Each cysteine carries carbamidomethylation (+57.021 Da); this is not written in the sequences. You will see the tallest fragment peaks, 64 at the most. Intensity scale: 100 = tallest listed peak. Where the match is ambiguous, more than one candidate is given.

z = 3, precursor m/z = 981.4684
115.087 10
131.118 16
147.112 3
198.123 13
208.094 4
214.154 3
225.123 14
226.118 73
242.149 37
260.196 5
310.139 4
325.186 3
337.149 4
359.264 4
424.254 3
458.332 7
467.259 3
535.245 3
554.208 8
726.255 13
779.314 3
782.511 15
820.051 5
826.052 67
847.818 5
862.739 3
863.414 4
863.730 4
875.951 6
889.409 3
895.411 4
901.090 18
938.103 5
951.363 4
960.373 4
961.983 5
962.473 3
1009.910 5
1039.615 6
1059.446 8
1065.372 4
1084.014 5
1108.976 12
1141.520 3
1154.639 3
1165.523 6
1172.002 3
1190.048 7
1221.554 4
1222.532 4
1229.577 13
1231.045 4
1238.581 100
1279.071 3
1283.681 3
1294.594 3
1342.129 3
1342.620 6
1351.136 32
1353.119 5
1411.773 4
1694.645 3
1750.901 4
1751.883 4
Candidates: {"IQPQPPDEDGDHSDKEDEQPQVVVLK": 0.99}
Modifications: none | Theoretical neutral mass: 2941.3941 Da | Mass error: -3.7 ppm | Matched intensity: 64% | Neutral mass: 2941.383 Da
Assignments: 147.112: y(1), 198.123: internal QP-CO, 214.154: a(2), 225.123: b(2)-NH3, 226.118: internal QP, 242.149: b(2), 260.196: y(2), 310.139: internal PPD, 325.186: internal PQV, 359.264: y(3), 424.254: internal PQVV, 458.332: y(4), 467.259: b(4), 554.208: internal PPDED, 782.511: y(7), 875.951: y(15)²⁺, 901.090: y(24)³⁺, 961.983: y(17)²⁺, 1039.615: y(9), 1084.014: y(19)²⁺, 1141.520: y(20)²⁺, 1154.639: y(10), 1190.048: y(21)²⁺, 1229.577: y(22)-H2O²⁺, 1238.581: y(22)²⁺, 1283.681: y(11), 1342.620: y(24)-NH3²⁺, 1351.136: y(24)²⁺, 1411.773: y(12), 1750.901: y(15)

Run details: Taxon: Homo sapiens. The proteins had been digested by trypsin. Fragmentation method: HCD.